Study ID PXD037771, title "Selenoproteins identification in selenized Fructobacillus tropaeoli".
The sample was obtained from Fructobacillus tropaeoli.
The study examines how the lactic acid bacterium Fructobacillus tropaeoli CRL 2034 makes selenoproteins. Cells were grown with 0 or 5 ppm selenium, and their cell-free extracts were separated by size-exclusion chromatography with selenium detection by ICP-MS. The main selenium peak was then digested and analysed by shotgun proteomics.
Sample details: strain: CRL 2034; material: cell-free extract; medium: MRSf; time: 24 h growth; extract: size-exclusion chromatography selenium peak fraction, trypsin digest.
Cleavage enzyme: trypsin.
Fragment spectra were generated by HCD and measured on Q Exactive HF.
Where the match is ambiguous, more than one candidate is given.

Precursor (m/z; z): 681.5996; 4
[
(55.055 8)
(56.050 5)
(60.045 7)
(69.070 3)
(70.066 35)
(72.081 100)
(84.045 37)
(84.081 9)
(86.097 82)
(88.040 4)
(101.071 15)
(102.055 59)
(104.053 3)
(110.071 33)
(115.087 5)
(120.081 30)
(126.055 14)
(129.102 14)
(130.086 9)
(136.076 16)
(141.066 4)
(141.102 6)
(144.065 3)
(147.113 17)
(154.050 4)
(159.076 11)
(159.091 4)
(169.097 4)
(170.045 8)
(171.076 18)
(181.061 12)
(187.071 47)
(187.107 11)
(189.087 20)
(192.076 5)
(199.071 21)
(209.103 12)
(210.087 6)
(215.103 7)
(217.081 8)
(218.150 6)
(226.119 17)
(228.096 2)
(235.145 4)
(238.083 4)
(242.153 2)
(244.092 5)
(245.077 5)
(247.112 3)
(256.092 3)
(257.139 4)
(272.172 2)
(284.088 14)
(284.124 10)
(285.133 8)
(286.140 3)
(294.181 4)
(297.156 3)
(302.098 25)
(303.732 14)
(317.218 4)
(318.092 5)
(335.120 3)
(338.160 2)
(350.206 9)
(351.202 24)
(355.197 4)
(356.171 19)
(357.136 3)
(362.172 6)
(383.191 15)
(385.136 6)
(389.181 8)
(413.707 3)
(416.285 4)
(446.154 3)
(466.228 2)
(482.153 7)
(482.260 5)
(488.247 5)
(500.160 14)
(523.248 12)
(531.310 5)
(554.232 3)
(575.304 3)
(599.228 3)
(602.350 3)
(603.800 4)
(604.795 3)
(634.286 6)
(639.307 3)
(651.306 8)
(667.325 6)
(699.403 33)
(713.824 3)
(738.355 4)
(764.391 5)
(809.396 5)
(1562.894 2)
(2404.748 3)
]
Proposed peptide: DVAMHIAAIAPQYVSDDQVPADVVAK
Match confidence: almost certain, 99%
Competing matches: none close
Monoisotopic mass: 2722.3636 Da; Error: +2.1 ppm; Explained intensity: 48%; Bond coverage: 12 of 25; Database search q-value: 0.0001; Taxon: Fructobacillus tropaeoli
Matched peaks: 147.11 = y1, 218.15 = y2, 317.22 = y3, 416.29 = y4, 531.31 = y5, 602.35 = y6, 699.40 = y7, 350.21 = y7^2, 215.10 = b2, 286.14 = b3, 667.33 = b6, 738.36 = b7, 809.40 = b8, 129.10 = y1-H2O, 130.09 = y1-NH3, 88.04 = a1, 187.11 = a2, 284.12 = internal PAD, 297.16 = internal APQ, 318.09 = internal SDD, 383.19 = internal VPAD, 389.18 = internal PQY, 446.15 = internal SDDQ, 482.26 = internal PADVV, 488.25 = internal PQYV, 60.05 = immonium S, 70.07 = immonium P, 72.08 = immonium V, 84.05 = immonium Q-NH3, 84.08 = immonium K-NH3, 86.10 = immonium L/I, 101.07 = immonium Q, 104.05 = immonium M, 110.07 = immonium H, 136.08 = immonium Y
Probable co-eluting peptide: ESGEDVFAHFSAIQGDGFK (3+), giving 217.08 = b2, 294.18 = y2, 351.20 = y3, 466.23 = y4, 523.25 = y5, 651.31 = y6, 764.39 = y7